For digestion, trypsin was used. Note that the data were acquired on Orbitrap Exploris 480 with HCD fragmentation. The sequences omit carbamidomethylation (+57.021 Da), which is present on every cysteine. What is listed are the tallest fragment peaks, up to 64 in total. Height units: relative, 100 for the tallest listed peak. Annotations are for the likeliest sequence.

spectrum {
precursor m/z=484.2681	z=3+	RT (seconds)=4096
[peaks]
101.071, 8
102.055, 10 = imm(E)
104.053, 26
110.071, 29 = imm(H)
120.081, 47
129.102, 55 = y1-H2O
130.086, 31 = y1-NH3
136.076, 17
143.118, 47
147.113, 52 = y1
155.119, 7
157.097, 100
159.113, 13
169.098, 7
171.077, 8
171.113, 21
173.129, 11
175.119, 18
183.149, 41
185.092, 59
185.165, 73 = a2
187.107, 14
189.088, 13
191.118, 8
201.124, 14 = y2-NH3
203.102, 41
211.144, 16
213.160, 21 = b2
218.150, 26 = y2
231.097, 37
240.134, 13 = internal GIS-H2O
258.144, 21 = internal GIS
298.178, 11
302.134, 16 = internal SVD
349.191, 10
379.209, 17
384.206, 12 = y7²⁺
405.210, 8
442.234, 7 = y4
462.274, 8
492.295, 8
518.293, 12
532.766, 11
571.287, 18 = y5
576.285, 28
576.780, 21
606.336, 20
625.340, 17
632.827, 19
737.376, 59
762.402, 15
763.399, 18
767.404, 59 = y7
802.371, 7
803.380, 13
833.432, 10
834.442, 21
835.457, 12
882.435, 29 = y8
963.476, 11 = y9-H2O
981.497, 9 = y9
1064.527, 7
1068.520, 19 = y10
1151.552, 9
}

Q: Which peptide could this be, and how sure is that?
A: VIGISVDPVESHAK
Confidence in the match: near certain
Likely interfering peptide: SPLSTEAHYLMAK/3 at m/z 483.25, with 185.092 b2; 298.178 b3; 349.191 y3; 462.274 y4; 625.340 y5; 762.402 y6; 833.432 y7